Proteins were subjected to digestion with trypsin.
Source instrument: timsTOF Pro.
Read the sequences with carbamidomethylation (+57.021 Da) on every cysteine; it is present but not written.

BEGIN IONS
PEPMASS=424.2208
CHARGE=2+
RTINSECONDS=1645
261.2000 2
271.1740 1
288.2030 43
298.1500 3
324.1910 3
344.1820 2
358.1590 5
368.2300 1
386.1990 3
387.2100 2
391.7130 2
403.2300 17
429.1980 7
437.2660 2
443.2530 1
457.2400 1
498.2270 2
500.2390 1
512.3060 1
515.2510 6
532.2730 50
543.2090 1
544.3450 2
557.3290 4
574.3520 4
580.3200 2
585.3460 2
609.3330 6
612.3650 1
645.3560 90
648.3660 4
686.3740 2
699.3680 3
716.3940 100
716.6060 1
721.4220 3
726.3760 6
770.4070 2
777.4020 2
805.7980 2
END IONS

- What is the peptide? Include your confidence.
  MAIEDLR
Posterior probability: 99%

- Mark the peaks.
  271.17 is y2-17 | 288.20 is y2 | 358.16 is internal IED | 386.20 is y3-17 | 403.23 is y3 | 429.20 is internal AIED | 515.25 is y4-17 | 532.27 is y4 | 645.36 is y5 | 699.37 is y6-17 | 716.39 is y6

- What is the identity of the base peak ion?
  m/z 716.3940 is assigned as y6, that is, the last 6 residues (AIEDLR), charge 1+.

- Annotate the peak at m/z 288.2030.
  The ion y2 accounts for m/z 288.2030: the last 2 residues (LR), charge 1+.

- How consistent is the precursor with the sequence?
  Calculation gives m/z 424.2207, hence an error of +0.1 ppm.

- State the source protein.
  DNA gyrase subunit A (gyrA, A0A1J7BSC7), residues 786 to 792.